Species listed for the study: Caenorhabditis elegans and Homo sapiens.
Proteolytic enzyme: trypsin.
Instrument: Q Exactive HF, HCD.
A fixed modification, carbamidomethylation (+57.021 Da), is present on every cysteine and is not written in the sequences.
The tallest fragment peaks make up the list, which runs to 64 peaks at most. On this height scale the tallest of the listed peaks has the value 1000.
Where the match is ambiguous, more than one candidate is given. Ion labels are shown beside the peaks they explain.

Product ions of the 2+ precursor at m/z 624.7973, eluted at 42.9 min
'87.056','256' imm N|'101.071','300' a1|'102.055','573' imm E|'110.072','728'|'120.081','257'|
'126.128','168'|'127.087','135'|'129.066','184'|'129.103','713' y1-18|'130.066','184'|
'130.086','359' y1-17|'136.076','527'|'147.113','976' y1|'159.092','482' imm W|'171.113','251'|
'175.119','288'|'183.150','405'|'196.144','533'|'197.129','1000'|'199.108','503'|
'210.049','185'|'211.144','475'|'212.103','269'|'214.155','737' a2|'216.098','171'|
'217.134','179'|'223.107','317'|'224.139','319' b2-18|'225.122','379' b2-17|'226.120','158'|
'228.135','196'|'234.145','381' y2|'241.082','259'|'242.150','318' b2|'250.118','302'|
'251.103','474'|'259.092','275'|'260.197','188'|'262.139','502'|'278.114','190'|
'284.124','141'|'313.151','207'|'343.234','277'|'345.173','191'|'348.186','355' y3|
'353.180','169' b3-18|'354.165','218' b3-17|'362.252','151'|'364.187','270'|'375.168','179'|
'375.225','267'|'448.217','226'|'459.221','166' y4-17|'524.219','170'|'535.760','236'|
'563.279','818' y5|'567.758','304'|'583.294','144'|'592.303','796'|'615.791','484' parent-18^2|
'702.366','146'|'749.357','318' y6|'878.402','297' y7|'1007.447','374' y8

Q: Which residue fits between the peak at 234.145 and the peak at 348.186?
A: The spacing comes out at 114.041. That corresponds to asparagine (N), residue mass 114.043.

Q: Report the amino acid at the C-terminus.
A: K = lysine.

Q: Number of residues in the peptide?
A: It has 10 residues.

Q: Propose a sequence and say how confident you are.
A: QLEEWSQNSK, probability 99%